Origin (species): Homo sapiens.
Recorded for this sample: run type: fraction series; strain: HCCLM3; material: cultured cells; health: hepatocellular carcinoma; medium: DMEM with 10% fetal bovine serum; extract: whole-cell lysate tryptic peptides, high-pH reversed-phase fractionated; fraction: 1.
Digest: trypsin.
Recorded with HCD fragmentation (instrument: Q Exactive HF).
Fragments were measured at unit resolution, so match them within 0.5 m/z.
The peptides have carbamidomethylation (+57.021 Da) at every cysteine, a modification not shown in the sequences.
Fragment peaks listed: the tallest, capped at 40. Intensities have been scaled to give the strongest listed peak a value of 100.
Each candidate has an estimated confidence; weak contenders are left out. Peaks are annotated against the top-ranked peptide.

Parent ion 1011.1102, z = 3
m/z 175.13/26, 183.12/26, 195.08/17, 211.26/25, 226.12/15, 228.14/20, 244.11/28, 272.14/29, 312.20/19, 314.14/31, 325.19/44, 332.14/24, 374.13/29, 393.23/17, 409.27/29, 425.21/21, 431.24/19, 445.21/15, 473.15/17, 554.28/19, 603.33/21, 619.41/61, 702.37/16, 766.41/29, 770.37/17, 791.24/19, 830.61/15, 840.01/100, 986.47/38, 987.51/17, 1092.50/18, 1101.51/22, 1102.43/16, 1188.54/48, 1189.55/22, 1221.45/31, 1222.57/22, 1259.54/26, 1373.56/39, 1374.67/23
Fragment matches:
| m/z | ion |
|---|---|
| 175.13 | y1 +R |
| 312.20 | y2 +H |
| 425.21 | y3 +L |
| 554.28 | y4 +E |
| 770.37 | y6 +SE |
| 986.47 | y8 +SE |
| 1101.51 | y9 +D |
| 1188.54 | y10 +S |
| 1259.54 | y11 +A |
| 1373.56 | y12 +N |
| 195.08 | b2 +GH |
| 332.14 | b3 +H |
| 431.24 | b4 +V |
| 1092.50 | b10 |
| 1221.45 | b11 +E |
| 314.14 | b3-H2O |
| 987.51 | y8 13C |
| 1102.43 | y9 13C |
| 1189.55 | y10 13C |
| 1222.57 | b11 13C |
| 1374.67 | y12 13C |
Best hit: GHHVTDSENDEPLNLNASDSESEELHR (confidence 0.99)
Mods: none
Chemical formula: C122H187N39O52
Precursor error: -3.3 ppm
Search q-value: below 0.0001
Protein: Protein IWS1 homolog (IWS1, Q96ST2)
Protein positions: 63-89
Species: Homo sapiens
Neutral mass: 3030.309 Da
Residues the ladder does not order: G1-H2, T5-D10, P12-L15, S20-E21, S22-E23